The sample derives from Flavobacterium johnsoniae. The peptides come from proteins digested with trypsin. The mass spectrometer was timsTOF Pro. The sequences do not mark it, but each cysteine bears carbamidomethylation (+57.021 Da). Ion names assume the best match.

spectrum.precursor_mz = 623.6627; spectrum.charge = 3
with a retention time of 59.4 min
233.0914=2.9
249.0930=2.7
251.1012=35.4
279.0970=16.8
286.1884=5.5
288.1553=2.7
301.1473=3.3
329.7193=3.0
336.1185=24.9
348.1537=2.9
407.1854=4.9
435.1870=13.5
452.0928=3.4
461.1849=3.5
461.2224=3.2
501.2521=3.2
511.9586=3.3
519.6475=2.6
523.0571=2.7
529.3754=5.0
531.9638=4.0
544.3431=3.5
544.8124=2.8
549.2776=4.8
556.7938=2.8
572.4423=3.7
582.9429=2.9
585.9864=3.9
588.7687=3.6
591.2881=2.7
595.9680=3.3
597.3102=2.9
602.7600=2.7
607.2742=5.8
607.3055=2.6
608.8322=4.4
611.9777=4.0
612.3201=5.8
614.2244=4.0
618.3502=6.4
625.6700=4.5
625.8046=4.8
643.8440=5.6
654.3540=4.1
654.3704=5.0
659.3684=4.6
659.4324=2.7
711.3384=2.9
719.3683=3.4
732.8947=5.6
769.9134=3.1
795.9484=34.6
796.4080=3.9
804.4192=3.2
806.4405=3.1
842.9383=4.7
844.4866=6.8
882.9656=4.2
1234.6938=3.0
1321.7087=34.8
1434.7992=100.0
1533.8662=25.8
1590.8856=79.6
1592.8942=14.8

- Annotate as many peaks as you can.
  [(529.3754, "y4"), (329.7193, "y5^2 +E"), (844.4866, "y7 +GE"), (1234.6938, "y10 +FDK"), (1321.7087, "y11 +S"), (1434.7992, "y12 +I"), (1533.8662, "y13 +V"), (511.9586, "y13^3"), (1590.8856, "y14 +G"), (795.9484, "y14^2"), (279.0970, "b2 +DY"), (336.1185, "b3 +G"), (435.1870, "b4 +V"), (286.1884, "y2-NH3"), (608.8322, "y10-H2O^2"), (251.1012, "a2")]

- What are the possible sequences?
  DYGVISFDKGEEIIRK
Certainty: very strong